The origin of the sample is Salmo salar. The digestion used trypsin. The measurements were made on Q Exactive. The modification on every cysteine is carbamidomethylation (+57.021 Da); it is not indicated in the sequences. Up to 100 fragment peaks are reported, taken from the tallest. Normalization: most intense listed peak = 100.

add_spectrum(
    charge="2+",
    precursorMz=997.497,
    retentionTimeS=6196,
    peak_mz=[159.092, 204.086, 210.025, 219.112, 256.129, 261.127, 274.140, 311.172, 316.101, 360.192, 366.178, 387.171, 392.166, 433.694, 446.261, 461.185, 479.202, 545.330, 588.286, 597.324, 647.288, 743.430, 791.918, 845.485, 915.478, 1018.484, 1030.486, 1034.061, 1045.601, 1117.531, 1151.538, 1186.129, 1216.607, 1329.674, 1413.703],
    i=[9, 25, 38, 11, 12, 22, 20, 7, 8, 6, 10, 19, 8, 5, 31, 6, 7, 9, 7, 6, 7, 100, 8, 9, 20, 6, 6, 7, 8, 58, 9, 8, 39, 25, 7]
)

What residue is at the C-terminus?
Lysine (K).

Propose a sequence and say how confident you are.
1. SVSMIM[Oxidation]LVSDGDPTVGEIK, probability 0.99

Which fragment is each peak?
| m/z | ion |
|---|---|
| 446.261 | y4 |
| 545.330 | y5 |
| 743.430 | y7 |
| 915.478 | y9 |
| 1117.531 | y11 |
| 1216.607 | y12 |
| 274.140 | b3 |
| 256.129 | b3-18 |
| 387.171 | b4-18 |
| 647.288 | b6-18 |
| 261.127 | IM[Oxidation] internal |
| 392.166 | MIM[Oxidation] internal |
| 479.202 | SMIM[Oxidation] internal |
| 597.324 | PTVGEI internal |

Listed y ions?
y4, y5, y7, y9, y11 and y12.